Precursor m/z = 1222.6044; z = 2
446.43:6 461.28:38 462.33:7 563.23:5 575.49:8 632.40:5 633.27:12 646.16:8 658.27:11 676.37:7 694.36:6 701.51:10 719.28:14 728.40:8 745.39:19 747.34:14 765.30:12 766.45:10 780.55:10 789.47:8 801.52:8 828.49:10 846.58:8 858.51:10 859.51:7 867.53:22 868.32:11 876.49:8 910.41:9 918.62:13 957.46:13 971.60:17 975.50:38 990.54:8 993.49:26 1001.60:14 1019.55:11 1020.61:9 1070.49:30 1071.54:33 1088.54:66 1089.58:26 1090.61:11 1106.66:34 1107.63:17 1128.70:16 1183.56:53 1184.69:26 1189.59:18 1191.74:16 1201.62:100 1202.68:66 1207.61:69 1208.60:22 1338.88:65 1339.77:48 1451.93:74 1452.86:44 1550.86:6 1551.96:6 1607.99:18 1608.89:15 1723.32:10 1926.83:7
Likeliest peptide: ETSLSGFDGVLIPGGFSFGDYLR[+10.0083]
Match confidence: 99%
Mods: a heavy SILAC label on R23 | Molecular formula: C106[13C]6H164N22[15N]4O35 | Calculated monoisotopic mass: 2443.1935 Da | Matched intensity: 61% | Bonds covered: 12 of 22 | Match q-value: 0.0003 | Protein's organism: Staphylococcus aureus
Labelled peaks: 1201.62 = b12-H2O | 1451.93 = y13 | 1088.54 = b11-H2O | 1202.68 = b12-H2O isotope | 1338.88 = y12 | 1339.77 = y12 isotope | 1452.86 = y13 isotope | 975.50 = b10-H2O | 461.28 = y3 | 1106.66 = b11 | 1071.54 = y9 | 993.49 = b10 | 1089.58 = b11-H2O isotope | 867.53 = y7 | 1607.99 = y15 | 1107.63 = b11 isotope | 1128.70 = y10 | 1191.74 = a12 | 1608.89 = y15 isotope | 633.27 = y5 | 780.55 = y6 | 876.49 = b9-H2O | 575.49 = b6 | 462.33 = y3 isotope | 1926.83 = y18 | 1550.86 = y14 | 1551.96 = y14 isotope | 694.36 = a7

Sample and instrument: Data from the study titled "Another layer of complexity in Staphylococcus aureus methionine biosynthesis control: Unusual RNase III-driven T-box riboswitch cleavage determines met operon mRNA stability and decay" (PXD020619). The sample comes from Staphylococcus aureus subsp. aureus str. Newman. Sample details: strain: Newman; material: cells; medium: chemically defined medium without methionine; treatment: methionine addition after methionine deprivation; dose: 10 mM methionine. The protein sample was treated with trypsin for digestion. The fragment scans are low resolution (about ±0.5 m/z).